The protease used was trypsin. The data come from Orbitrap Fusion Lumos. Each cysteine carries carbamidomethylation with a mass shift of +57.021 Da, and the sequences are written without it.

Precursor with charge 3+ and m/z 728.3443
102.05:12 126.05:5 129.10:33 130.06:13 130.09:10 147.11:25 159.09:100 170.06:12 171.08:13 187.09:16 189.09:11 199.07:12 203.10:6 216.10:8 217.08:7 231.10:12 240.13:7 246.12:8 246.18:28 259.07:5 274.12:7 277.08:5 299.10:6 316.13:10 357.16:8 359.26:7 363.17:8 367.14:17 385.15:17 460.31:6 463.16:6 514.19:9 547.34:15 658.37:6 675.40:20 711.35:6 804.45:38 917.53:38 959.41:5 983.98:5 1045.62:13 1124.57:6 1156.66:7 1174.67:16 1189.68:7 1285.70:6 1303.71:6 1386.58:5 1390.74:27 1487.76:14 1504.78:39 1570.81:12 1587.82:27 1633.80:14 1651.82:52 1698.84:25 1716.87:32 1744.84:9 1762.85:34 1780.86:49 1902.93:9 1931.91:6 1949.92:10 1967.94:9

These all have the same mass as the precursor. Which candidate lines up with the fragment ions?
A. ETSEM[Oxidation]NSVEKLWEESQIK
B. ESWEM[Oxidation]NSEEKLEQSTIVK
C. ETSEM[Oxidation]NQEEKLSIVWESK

Option B. Matching b and y ions: 2 for A, 17 for B and 2 for C.

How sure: 99%
Annotation: a1 (102.05); y1-H2O (129.10); y1-NH3 (130.09); y1 (147.11); imm(W) (159.09); a2 (189.09); b2-H2O (199.07); int QS (216.10); b2 (217.08); int SW-CO (246.12); y2 (246.18); int EM[Oxidation]-H2O (259.07); int SW (274.12); int EM[Oxidation] (277.08); int WE (316.13); y3 (359.26); b3-H2O (385.15); y4 (460.31); int WEM[Oxidation] (463.16); b4-H2O (514.19); y5 (547.34); y6-NH3 (658.37); y6 (675.40); y7 (804.45); y8 (917.53); y16++ (983.98); y9 (1045.62); y10-H2O (1156.66); y10 (1174.67); y11-H2O (1285.70); y11 (1303.71); y12 (1390.74); y13-NH3 (1487.76); y13 (1504.78); y14-CH4SO (1587.82); y14-H2O (1633.80); y14 (1651.82); y15-CH4SO (1716.87); y15-H2O (1762.85); y15 (1780.86); y16-NH3 (1949.92)